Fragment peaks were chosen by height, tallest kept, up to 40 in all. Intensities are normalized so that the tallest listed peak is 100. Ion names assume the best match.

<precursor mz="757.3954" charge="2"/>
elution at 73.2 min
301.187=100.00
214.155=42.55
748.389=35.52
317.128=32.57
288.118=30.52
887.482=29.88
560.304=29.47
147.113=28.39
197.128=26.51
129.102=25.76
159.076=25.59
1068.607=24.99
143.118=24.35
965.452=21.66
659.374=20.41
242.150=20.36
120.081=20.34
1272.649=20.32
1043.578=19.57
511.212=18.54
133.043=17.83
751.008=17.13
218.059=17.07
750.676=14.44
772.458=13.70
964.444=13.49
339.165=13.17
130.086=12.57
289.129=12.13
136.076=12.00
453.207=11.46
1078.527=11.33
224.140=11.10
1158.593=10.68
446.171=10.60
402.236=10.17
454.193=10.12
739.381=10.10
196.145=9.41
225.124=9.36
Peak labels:
147.113: y1
301.187: y3
402.236: y4
560.304: y6
659.374: y7
772.458: y8
887.482: y9
1043.578: y11
1158.593: y12
1272.649: y13
242.150: b2
129.102: y1-H2O
130.086: y1-NH3
224.140: b2-H2O
225.124: b2-NH3
339.165: b3-NH3
453.207: b4-H2O
454.193: b4-NH3
511.212: b5-NH3
214.155: a2
748.389: precursor-H2O 2+
159.076: internal TG
Putative peptide: QLNDGVDIVTGTPGK
Match confidence: 0.99
Mods: none
Calculated monoisotopic mass: 1512.7784 Da
Cleavages seen: 10 of 14
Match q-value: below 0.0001
Source protein: ATP-dependent RNA helicase (NEMVEDRAFT_v1g199320, A7RMK9)
Position in protein: 349-363
Taxon: Nematostella vectensis
Measured neutral mass: 1512.776 Da
Order taken from the database: Q1-L2, G5-V6, T10-G11, P13-G14

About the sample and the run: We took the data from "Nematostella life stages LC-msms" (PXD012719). The specimen is from Nematostella vectensis. enzyme=trypsin. Acquisition details: instrument Q Exactive, fragmentation HCD.